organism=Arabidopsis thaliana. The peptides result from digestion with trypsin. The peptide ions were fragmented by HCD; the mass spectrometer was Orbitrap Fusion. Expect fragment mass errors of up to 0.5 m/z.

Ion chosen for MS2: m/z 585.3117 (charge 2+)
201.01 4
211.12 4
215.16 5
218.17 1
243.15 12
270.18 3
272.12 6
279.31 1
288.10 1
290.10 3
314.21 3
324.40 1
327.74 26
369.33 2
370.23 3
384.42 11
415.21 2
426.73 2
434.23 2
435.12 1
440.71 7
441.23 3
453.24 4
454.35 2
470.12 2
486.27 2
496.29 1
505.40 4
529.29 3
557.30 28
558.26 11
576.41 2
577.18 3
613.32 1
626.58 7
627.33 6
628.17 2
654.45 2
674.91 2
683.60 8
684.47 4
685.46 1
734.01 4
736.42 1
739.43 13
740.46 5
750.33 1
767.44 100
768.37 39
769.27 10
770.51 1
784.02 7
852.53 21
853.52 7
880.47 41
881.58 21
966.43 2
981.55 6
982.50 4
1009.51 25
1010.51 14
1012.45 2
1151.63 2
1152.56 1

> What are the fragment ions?
290.10 → y3 +EAA
486.27 → b4
557.30 → b5 +A
654.45 → b6 +P
327.74 → b6^2
767.44 → b7 +L
384.42 → b7^2
880.47 → b8 +I
1009.51 → b9 +E
272.12 → y3-18
529.29 → a5
739.43 → a7
852.53 → a8
981.55 → a9
558.26 → b5 M+1
768.37 → b7 M+1
881.58 → b8 M+1
1010.51 → b9 M+1

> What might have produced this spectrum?
REEAAPLIEAA (prob. 99%)

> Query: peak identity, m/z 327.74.
m/z 327.74 is assigned as b6^2, that is, the first 6 residues (REEAAP), charge 2+.

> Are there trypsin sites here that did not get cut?
Missed cleavage count: 1; located after R1.